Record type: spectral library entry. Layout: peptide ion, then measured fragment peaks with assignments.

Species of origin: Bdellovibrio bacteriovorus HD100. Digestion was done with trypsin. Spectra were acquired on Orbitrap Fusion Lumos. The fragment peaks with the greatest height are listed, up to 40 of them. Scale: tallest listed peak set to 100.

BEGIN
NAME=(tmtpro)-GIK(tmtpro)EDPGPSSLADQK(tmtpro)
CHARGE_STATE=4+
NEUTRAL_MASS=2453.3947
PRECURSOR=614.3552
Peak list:
Mz:226.825; i:20.3 / Mz:230.170; i:6.4 / Mz:236.103; i:4.7 / Mz:281.679; i:5.5; ann:y2-NH3 2+ / Mz:305.213; i:7.4; ann:intact tag / Mz:321.155; i:3.5 / Mz:357.066; i:8.3 / Mz:359.067; i:4.8 /
Mz:388.289; i:6.1 / Mz:390.176; i:4.3 / Mz:420.241; i:3.9 / Mz:440.283; i:3.5 / Mz:451.320; i:38.5; ann:y1 / Mz:454.314; i:11.8; ann:b3 2+ / Mz:465.766; i:4.4 / Mz:468.278; i:7.3 /
Mz:491.279; i:6.5 / Mz:508.290; i:3.8 / Mz:508.342; i:14.5 / Mz:518.836; i:7.9; ann:b4 2+ / Mz:562.352; i:11.1; ann:y2-NH3 / Mz:567.347; i:4.2; ann:b5-H2O 2+ / Mz:575.848; i:11.8 / Mz:576.348; i:100.0; ann:b5 2+ /
Mz:579.377; i:18.8; ann:y2 / Mz:590.345; i:8.4 / Mz:624.877; i:5.2; ann:b6 2+ / Mz:644.381; i:4.1; ann:b7-H2O 2+ / Mz:651.398; i:6.1 / Mz:652.889; i:7.1 / Mz:653.386; i:65.2; ann:b7 2+ / Mz:694.405; i:18.2; ann:y3 /
Mz:736.424; i:3.5; ann:b9-H2O 2+ / Mz:745.424; i:7.6; ann:b9 2+ / Mz:765.443; i:14.0; ann:y4 / Mz:770.934; i:5.4 / Mz:779.938; i:22.4; ann:b10-H2O 2+ / Mz:788.942; i:9.3; ann:b10 2+ / Mz:840.927; i:4.6 / Mz:863.447; i:6.5
END
Estimated confidence: 99%

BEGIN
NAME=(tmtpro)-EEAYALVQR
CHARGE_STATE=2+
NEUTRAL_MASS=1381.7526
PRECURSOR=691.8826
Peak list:
Mz:226.826; i:11.1 / Mz:228.134; i:2.8 / Mz:230.170; i:2.4 / Mz:233.180; i:2.8 / Mz:268.140; i:2.6 / Mz:269.124; i:2.7 / Mz:286.151; i:6.6; ann:y2-NH3 / Mz:303.177; i:3.2; ann:y2 /
Mz:305.215; i:2.1; ann:intact tag / Mz:323.225; i:3.1 / Mz:385.218; i:3.0; ann:y3-NH3 / Mz:399.204; i:3.2 / Mz:402.245; i:2.2; ann:y3 / Mz:434.257; i:5.5; ann:b1 / Mz:434.721; i:3.3 / Mz:451.320; i:3.0 /
Mz:515.329; i:3.2; ann:y4 / Mz:563.299; i:5.7; ann:b2 / Mz:586.365; i:4.7; ann:y5 / Mz:598.388; i:2.1 / Mz:634.337; i:12.3; ann:b3 / Mz:682.877; i:2.8; ann:p-H2O 2+ / Mz:749.428; i:3.7; ann:y6 / Mz:797.399; i:10.5; ann:b4 /
Mz:820.467; i:14.5; ann:y7 / Mz:868.436; i:31.5; ann:b5 / Mz:949.507; i:15.7; ann:y8 / Mz:957.049; i:2.1 / Mz:981.519; i:18.1; ann:b6 / Mz:1078.553; i:4.2 / Mz:1080.584; i:5.6; ann:b7 / Mz:1150.586; i:5.1 /
Mz:1153.593; i:7.2 / Mz:1204.595; i:15.9 / Mz:1210.620; i:8.6 / Mz:1221.621; i:100.0 / Mz:1224.630; i:18.9 / Mz:1226.637; i:32.5 / Mz:1227.641; i:40.3 / Mz:1228.639; i:47.3
END
Estimated confidence: 99%

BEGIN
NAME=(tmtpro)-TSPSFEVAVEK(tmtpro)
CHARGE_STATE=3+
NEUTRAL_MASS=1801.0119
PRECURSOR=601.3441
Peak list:
Mz:120.081; i:44.3; ann:immonium F / Mz:143.117; i:8.2 / Mz:226.825; i:11.1 / Mz:229.118; i:4.6; ann:internal EV / Mz:230.170; i:6.1 / Mz:277.118; i:19.1; ann:internal FE / Mz:281.679; i:5.3; ann:y2-H2O 2+ / Mz:305.214; i:7.0; ann:intact tag /
Mz:330.187; i:8.0 / Mz:388.288; i:4.5 / Mz:389.723; i:5.5 / Mz:403.721; i:34.3 / Mz:406.261; i:10.3; ann:b1 / Mz:412.727; i:10.3 / Mz:451.319; i:63.3; ann:y1 / Mz:461.202; i:6.2; ann:internal PSFE /
Mz:468.242; i:13.9 / Mz:475.283; i:9.1; ann:b2-H2O / Mz:477.247; i:35.0 / Mz:493.293; i:32.1; ann:b2 / Mz:526.781; i:5.4 / Mz:562.350; i:13.8; ann:a3 / Mz:579.360; i:4.9 / Mz:580.362; i:96.3; ann:y2 /
Mz:659.367; i:57.2; ann:b4-H2O / Mz:676.373; i:4.5 / Mz:677.377; i:73.5; ann:b4 / Mz:679.430; i:46.5; ann:y3 / Mz:736.381; i:5.5 / Mz:750.466; i:34.9; ann:y4 / Mz:754.404; i:6.9 / Mz:796.450; i:7.5; ann:a5 /
Mz:806.436; i:6.8; ann:b5-H2O / Mz:824.445; i:44.7; ann:b5 / Mz:849.533; i:4.9; ann:y5 / Mz:925.493; i:8.1; ann:a6 / Mz:953.488; i:100.0; ann:b6 / Mz:1045.522; i:5.8 / Mz:1052.557; i:6.9; ann:b7 / Mz:1123.597; i:6.6; ann:b8
END
Estimated confidence: 99%

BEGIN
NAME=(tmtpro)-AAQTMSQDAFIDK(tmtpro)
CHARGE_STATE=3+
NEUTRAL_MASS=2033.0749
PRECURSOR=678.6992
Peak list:
Mz:216.097; i:11.7; ann:internal SQ / Mz:226.810; i:13.6 / Mz:226.826; i:100.0 / Mz:244.091; i:12.8; ann:internal QD / Mz:252.618; i:6.5 / Mz:259.124; i:6.9 / Mz:305.215; i:8.1; ann:intact tag / Mz:329.696; i:15.7 /
Mz:331.124; i:22.1; ann:internal SQD / Mz:338.701; i:14.2 / Mz:348.255; i:7.0; ann:a1 / Mz:376.251; i:12.9; ann:b1 / Mz:395.718; i:8.0 / Mz:447.287; i:14.5; ann:b2 / Mz:451.320; i:44.5; ann:y1 / Mz:553.298; i:7.8 /
Mz:560.779; i:9.7 / Mz:566.347; i:65.9; ann:y2 / Mz:569.279; i:10.0 / Mz:575.346; i:30.7; ann:b3 / Mz:603.815; i:12.9 / Mz:645.050; i:8.7 / Mz:658.386; i:15.6; ann:b4-H2O / Mz:676.393; i:42.4; ann:b4 /
Mz:745.357; i:11.0 / Mz:807.435; i:22.5; ann:b5 / Mz:826.500; i:15.0; ann:y4 / Mz:894.465; i:8.5; ann:b6 / Mz:895.467; i:8.7; ann:b6 iso1 / Mz:937.480; i:11.7 / Mz:939.997; i:7.6 / Mz:983.891; i:7.8 /
Mz:1155.960; i:9.2
END
Estimated confidence: 99%